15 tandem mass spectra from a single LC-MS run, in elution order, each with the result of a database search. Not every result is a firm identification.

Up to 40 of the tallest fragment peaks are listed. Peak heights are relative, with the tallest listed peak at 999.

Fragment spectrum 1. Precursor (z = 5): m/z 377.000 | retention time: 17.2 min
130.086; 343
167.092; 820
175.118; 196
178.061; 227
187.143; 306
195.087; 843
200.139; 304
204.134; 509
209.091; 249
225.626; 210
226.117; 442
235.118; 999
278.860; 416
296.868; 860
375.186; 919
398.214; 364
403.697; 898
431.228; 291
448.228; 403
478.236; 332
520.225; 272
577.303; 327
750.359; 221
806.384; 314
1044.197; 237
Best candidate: DKPHVNIGTIGHVDH[Carbamidomethyl]GK
Reliability: doubtful, 35%
Fragment matches: [(235.118, "int(PH)"), (375.186, "y6^2+"), (403.697, "y7^2+"), (195.087, "int(GH)"), (167.092, "int(GH-28)"), (204.134, "y2"), (226.117, "b2-18"), (448.228, "int(PHVN)"), (398.214, "y3"), (130.086, "y1-17"), (478.236, "b4"), (577.303, "b5"), (806.384, "y7"), (431.228, "b8^2+")]

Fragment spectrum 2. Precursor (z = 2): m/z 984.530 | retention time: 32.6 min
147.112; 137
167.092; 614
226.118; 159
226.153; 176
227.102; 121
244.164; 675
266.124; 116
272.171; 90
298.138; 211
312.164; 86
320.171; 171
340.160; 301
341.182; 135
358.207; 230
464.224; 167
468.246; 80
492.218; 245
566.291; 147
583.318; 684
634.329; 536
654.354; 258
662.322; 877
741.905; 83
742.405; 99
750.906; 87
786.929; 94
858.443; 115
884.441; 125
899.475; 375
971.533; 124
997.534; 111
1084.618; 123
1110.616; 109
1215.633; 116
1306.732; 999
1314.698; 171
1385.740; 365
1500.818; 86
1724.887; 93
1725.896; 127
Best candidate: VAPEAH[Carbamidomethyl]PVLLTEAPQNPK
Reliability: fairly confident, 90%
Fragment matches: [(1306.732, "y12"), (662.322, "b6"), (583.318, "y5"), (244.164, "y2"), (634.329, "a6"), (899.475, "y16^2+"), (1385.740, "b13"), (340.160, "int(PQN)"), (654.354, "y6"), (492.218, "int(PEAH[Carbamidomethyl])"), (358.207, "y3"), (298.138, "int(APE)"), (226.153, "y2-18"), (1314.698, "b12"), (226.118, "int(PQ)"), (566.291, "y5-17"), (147.112, "y1"), (341.182, "y3-17"), (1725.896, "b16 isotope"), (884.441, "y8"), (971.533, "b9"), (1084.618, "b10"), (227.102, "int(PE)"), (266.124, "int(AH[Carbamidomethyl])"), (858.443, "b8"), (997.534, "y9"), (1110.616, "y10"), (742.405, "y13-17^2+"), (1724.887, "b16"), (750.906, "y13^2+"), (1500.818, "y13"), (741.905, "b14^2+"), (468.246, "b5")]

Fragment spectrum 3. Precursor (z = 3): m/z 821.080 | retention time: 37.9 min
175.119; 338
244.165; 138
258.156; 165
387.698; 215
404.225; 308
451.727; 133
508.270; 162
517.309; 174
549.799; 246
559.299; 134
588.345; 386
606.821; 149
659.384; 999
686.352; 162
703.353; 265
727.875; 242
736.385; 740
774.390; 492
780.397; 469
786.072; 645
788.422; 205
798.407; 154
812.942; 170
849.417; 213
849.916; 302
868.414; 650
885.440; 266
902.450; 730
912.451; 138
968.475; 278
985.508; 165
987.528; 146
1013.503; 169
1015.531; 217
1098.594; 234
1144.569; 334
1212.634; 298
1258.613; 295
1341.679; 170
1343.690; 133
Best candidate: no peptide assigned

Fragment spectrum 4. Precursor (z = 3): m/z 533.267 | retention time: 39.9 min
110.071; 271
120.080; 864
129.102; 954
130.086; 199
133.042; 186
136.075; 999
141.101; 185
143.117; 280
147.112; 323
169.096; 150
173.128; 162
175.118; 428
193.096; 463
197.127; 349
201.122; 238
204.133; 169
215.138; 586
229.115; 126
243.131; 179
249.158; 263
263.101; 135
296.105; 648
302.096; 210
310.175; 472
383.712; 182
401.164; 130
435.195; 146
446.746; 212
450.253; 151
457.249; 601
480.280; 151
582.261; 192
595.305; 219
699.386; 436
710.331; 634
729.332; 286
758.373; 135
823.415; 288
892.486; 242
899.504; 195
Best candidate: no reliable match

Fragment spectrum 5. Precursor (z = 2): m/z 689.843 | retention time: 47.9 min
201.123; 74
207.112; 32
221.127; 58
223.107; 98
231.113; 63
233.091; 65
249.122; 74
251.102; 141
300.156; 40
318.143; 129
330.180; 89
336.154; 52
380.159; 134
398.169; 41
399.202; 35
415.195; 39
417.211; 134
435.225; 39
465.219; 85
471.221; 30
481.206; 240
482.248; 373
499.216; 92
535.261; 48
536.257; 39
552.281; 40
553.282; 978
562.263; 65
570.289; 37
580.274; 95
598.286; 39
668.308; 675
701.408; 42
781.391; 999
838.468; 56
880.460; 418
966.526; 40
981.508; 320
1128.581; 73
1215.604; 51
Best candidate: YSFTVIDAP[Oxidation]GHR
Reliability: tentative, 55%
Alternatives: YSFTVIDAPGH[Oxidation]R [doubtful, 15%]
Fragment matches, taking the likeliest candidate: [(781.391, "y7"), (553.282, "y5"), (668.308, "y6"), (880.460, "y8"), (482.248, "y4"), (981.508, "y9"), (481.206, "b4-18"), (251.102, "b2"), (380.159, "b3-18"), (318.143, "int(SFT-18)"), (223.107, "a2"), (580.274, "b5-18"), (499.216, "b4"), (465.219, "y4-17"), (201.123, "int(TV)"), (249.122, "int(FT)"), (1128.581, "y10"), (233.091, "b2-18"), (231.113, "int(FT-18)"), (221.127, "int(FT-28)"), (336.154, "int(SFT)"), (1215.604, "y11"), (398.169, "b3"), (300.156, "int(IDA)"), (435.225, "int(SFTV)"), (598.286, "b5"), (536.257, "y5-17"), (570.289, "a5"), (471.221, "a4")]

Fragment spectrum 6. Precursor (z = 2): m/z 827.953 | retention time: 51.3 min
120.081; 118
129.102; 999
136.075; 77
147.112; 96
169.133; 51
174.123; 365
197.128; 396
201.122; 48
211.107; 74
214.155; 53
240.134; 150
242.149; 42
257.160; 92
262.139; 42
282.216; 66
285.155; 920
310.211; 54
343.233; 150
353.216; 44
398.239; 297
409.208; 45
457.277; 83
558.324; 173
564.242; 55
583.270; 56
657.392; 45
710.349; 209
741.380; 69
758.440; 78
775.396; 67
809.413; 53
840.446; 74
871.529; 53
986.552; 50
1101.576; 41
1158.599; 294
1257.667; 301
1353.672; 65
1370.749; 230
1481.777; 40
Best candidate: [Carbamidomethyl]-VQIVGDDLTVTNPVK
Reliability: leaning, 70%
Fragment matches: [(129.102, "a1"), (285.155, "b2"), (197.128, "int(PV)"), (1257.667, "y12"), (398.239, "b3"), (1158.599, "y11"), (1370.749, "y13"), (558.324, "y5"), (343.233, "y3"), (147.112, "y1"), (257.160, "a2"), (457.277, "y4"), (758.440, "y7"), (871.529, "y8"), (214.155, "int(QI-28)"), (169.133, "int(PV-28)"), (986.552, "y9"), (201.122, "int(TV)"), (657.392, "y6"), (242.149, "int(QI)"), (1101.576, "y10"), (1481.777, "y14-17")]

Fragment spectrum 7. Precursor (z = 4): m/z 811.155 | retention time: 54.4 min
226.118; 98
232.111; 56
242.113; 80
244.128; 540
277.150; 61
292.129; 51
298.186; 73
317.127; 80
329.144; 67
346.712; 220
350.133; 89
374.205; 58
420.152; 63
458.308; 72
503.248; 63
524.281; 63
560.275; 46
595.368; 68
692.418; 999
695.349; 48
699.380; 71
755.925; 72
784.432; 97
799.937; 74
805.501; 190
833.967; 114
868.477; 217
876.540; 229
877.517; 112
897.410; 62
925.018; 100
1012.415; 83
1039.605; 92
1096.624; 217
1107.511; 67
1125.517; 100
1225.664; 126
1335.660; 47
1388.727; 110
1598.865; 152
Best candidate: TTGC[Carbamidomethyl]VLDSGDGVSH[Carbamidomethyl]TVPIYEGYALPHAVIR
Reliability: doubtful, 20%
Alternatives: TTGC[Carbamidomethyl]VLD[Carbamidomethyl]SGDGVSHTVPIYEGYALPHAVIR [doubtful, 10%]; TTGC[Carbamidomethyl]VLDSGD[Carbamidomethyl]GVSHTVPIYEGYALPHAVIR [doubtful, 10%]
Fragment matches, taking the likeliest candidate: [(692.418, "y6"), (244.128, "int(GVS)"), (876.540, "y8"), (346.712, "y6^2+"), (1096.624, "y10"), (805.501, "y7"), (1598.865, "y14"), (1225.664, "y11"), (1388.727, "y12"), (226.118, "int(GVS-18)"), (1039.605, "y9"), (350.133, "int(YEG)"), (317.127, "int(GC[Carbamidomethyl]V)"), (242.113, "b3-18"), (799.937, "y14^2+"), (298.186, "y5^2+"), (458.308, "y4"), (595.368, "y5"), (329.144, "int(GDGV)"), (420.152, "b4"), (503.248, "int(PIYE)"), (374.205, "int(PIY)"), (292.129, "int(GYA)")]

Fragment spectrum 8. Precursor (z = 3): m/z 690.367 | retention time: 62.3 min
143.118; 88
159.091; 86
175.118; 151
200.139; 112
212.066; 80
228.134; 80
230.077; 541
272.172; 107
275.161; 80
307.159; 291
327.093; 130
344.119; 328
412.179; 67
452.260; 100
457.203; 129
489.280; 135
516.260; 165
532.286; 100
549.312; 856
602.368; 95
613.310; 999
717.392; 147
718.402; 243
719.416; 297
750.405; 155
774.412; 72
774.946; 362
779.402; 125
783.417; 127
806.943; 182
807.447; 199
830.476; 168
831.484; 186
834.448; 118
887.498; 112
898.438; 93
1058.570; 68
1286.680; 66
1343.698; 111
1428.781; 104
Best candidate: DNNLLGK[Trimethyl]FNLDGIPPM[Oxidation]PR
Reliability: leaning, 75%
Alternatives: DNNLLGK[Trimethyl]FNLDGIPP[Oxidation]MPR [doubtful, 5%]
Fragment matches, taking the likeliest candidate: [(613.310, "y5"), (549.312, "y5-64"), (230.077, "b2"), (774.946, "y14-64^2+"), (344.119, "b3"), (719.416, "y7-64"), (307.159, "y5^2+"), (718.402, "y13-64^2+"), (807.447, "y14^2+ isotope"), (806.943, "y14^2+"), (516.260, "y4"), (750.405, "y13^2+"), (175.118, "y1"), (489.280, "int(GK[Trimethyl]FN)"), (327.093, "b3-17"), (457.203, "b4"), (783.417, "y7"), (834.448, "y8-64"), (200.139, "int(NL-28)"), (1343.698, "b12"), (272.172, "y2"), (452.260, "y4-64"), (898.438, "y8"), (212.066, "b2-18"), (275.161, "y5-64^2+"), (228.134, "int(NL)"), (1058.570, "b9"), (1286.680, "b11")]

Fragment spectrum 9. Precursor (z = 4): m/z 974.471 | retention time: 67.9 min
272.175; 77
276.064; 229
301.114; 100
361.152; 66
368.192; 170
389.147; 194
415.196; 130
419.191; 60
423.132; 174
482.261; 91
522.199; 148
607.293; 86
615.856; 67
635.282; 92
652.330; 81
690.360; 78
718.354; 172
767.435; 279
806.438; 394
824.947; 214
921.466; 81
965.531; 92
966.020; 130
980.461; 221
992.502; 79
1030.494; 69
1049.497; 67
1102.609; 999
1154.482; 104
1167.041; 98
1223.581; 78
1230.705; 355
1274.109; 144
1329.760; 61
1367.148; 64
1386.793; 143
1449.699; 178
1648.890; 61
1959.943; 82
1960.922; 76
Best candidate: VFC[Carbamidomethyl]DILGQDLSVTLNC[Carbamidomethyl]VPKDDFNGGHADPNLTYAK selected as M+1
Reliability: fairly confident, 90%
Fragment matches: [(806.438, "y7"), (980.461, "y18^2+"), (389.147, "int(C[Carbamidomethyl]DI)"), (423.132, "int(FC[Carbamidomethyl]D)"), (522.199, "b4"), (1274.109, "y23^2+"), (301.114, "int(GQD)"), (1167.041, "y21^2+"), (635.282, "b5"), (482.261, "y4"), (607.293, "a5"), (1959.943, "y18"), (921.466, "y8"), (992.502, "y9"), (1223.581, "y22^2+"), (1030.494, "y28^3+"), (1049.497, "y29^3+"), (1367.148, "y25^2+")]

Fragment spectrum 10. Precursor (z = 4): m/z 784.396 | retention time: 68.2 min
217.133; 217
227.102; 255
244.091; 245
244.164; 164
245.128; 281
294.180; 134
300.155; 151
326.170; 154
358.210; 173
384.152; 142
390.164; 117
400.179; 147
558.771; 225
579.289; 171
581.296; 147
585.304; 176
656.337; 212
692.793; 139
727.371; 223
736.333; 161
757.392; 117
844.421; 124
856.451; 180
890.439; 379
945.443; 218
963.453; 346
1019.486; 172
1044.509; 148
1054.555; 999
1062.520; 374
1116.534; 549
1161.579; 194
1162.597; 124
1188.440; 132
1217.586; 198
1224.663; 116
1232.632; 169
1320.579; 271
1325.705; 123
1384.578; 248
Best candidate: AALEH[Carbamidomethyl]PDATVVAVNDPFLTPEYAAYQFK
Reliability: doubtful, 15%
Alternatives: [Carbamidomethyl]-AALEHPDATVVAVNDPFLTPEYAAYQFK [doubtful, 15%]; AALE[Carbamidomethyl]HPDATVVAVNDPFLTPEYAAYQFK [doubtful, 5%]
Fragment matches, taking the likeliest candidate: [(1116.534, "y9"), (890.439, "y7"), (1062.520, "b10"), (963.453, "b9"), (245.128, "int(PF)"), (227.102, "int(PE)"), (558.771, "y9^2+"), (727.371, "y6"), (945.443, "b9-18"), (217.133, "int(PF-28)"), (656.337, "y5"), (1217.586, "y10"), (1161.579, "b11"), (585.304, "y4"), (358.210, "int(PFL)"), (1019.486, "y8"), (579.289, "b5"), (1232.632, "b12"), (1044.509, "b10-18"), (581.296, "b11^2+"), (400.179, "int(AVND)"), (294.180, "y2"), (390.164, "int(PEY)")]

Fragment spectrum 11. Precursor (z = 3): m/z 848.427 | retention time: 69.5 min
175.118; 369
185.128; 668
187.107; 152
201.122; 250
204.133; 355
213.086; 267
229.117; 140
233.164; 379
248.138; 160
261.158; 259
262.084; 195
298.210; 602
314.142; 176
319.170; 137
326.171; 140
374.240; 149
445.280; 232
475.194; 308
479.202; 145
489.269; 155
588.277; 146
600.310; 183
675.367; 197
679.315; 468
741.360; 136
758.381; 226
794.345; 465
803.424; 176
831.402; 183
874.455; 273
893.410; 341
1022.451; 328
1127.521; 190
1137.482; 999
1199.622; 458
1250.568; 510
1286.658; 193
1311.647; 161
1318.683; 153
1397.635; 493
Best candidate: not identified

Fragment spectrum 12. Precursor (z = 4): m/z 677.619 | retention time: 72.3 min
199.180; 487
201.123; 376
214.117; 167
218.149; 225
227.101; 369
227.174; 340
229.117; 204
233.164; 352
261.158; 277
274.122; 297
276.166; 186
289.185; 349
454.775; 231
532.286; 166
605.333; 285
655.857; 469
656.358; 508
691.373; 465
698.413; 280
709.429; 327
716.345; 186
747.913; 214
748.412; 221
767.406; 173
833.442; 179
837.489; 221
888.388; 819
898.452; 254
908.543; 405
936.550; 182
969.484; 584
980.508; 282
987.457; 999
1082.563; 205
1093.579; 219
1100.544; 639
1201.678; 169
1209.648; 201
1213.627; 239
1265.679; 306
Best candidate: KETEDLD[Carbamidomethyl]VIIIATGSEVQHALVAAK
Reliability: tentative, 50%
Alternatives: KE[Carbamidomethyl]TEDLDVIIIATGSEVQHALVAAK [doubtful, 5%]; KETED[Carbamidomethyl]LDVIIIATGSEVQHALVAAK [doubtful, 5%]; KETE[Carbamidomethyl]DLDVIIIATGSEVQHALVAAK [doubtful, 5%]
Fragment matches, taking the likeliest candidate: [(987.457, "b8"), (888.388, "b7"), (1100.544, "b9"), (656.358, "y13^2+ isotope"), (199.180, "int(II-28)"), (655.857, "y13^2+"), (691.373, "y14^2+"), (201.123, "y2-17"), (289.185, "y3"), (227.174, "int(II)"), (709.429, "y7"), (605.333, "y12^2+"), (1213.627, "b10"), (218.149, "y2"), (748.412, "y15^2+ isotope"), (837.489, "y8"), (747.913, "y15^2+"), (229.117, "int(DL)"), (1209.648, "y12"), (716.345, "b6"), (936.550, "y9")]

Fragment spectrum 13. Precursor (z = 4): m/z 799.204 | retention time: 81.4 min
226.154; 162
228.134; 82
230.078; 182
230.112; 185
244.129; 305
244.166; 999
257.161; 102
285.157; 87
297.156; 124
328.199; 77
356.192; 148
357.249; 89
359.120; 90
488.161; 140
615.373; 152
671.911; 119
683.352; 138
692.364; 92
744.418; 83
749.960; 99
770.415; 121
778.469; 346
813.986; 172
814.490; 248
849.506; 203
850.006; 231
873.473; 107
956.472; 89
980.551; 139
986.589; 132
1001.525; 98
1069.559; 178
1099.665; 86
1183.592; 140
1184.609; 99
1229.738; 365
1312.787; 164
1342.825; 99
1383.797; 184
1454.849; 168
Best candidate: no peptide assigned

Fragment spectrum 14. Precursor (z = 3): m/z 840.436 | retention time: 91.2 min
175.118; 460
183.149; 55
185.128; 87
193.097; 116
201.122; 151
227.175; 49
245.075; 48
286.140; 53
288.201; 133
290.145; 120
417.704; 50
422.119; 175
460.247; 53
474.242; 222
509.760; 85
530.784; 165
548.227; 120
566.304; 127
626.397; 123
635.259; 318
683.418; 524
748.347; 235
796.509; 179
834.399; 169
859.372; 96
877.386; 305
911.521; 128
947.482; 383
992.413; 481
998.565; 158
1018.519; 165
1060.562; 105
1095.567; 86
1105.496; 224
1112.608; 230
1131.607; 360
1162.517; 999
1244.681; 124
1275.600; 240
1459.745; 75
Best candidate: [Carbamidomethyl]-YKELQDIIAILGIDELSEEDR
Reliability: doubtful, 25%
Alternatives: YKE[Carbamidomethyl]LQDIIAILGIDELSEEDR [doubtful, 20%]; YKELQD[Carbamidomethyl]IIAILGIDELSEEDR [doubtful, 20%]; YK[Carbamidomethyl]ELQDIIAILGIDELSEEDR [doubtful, 5%]
Fragment matches, taking the likeliest candidate: [(1162.517, "y10"), (992.413, "y8"), (175.118, "y1"), (947.482, "b7"), (1131.607, "b9"), (635.259, "y5"), (877.386, "y7"), (1275.600, "y11"), (748.347, "y6"), (1105.496, "y9"), (474.242, "b7^2+"), (834.399, "b6"), (530.784, "b8^2+"), (201.122, "int(LS)"), (566.304, "b9^2+"), (1244.681, "b10"), (290.145, "y2"), (548.227, "y4"), (193.097, "a1"), (1060.562, "b8"), (859.372, "y7-18"), (185.128, "int(IA)"), (286.140, "int(GID)"), (417.704, "b6^2+"), (227.175, "int(II)"), (245.075, "int(DE)")]

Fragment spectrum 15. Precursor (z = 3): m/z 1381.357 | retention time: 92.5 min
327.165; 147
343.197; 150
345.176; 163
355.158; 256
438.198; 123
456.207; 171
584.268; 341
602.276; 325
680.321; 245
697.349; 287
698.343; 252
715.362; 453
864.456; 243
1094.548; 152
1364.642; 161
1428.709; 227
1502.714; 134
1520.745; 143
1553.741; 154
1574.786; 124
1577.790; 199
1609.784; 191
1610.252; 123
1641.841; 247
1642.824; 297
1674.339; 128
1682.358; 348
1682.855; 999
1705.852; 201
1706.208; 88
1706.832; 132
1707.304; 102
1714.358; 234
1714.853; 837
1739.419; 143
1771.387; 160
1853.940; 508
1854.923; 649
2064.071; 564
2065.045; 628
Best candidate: N[Deamidated]GSITQLPILTM[Oxidation]PNDDITHPIPDLTGYITEGQIYLDR
Reliability: tentative, 55%
Fragment matches: [(1682.855, "y30-64^2+ isotope"), (1714.853, "y30^2+ isotope"), (2064.071, "y18"), (1853.940, "y16"), (715.362, "b7"), (1682.358, "y30-64^2+"), (584.268, "b6-18"), (602.276, "b6"), (697.349, "b7-18"), (355.158, "b4-18"), (698.343, "b7-17"), (1641.841, "y14"), (864.456, "y7"), (1714.358, "y30^2+"), (1428.709, "y25^2+"), (1705.852, "y30-17^2+"), (456.207, "b5-18"), (1094.548, "y9"), (343.197, "int(ITQ)")]

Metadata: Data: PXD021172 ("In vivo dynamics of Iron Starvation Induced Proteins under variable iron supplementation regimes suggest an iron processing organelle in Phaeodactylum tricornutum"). Sampled organism(s): Phaeodactylum tricornutum. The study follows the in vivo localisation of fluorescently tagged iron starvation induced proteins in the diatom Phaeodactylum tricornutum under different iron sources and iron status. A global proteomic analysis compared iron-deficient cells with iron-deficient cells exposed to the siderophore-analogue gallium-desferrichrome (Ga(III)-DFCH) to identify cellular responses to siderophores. Enzyme used for proteolysis: trypsin. Acquired on Q Exactive Plus.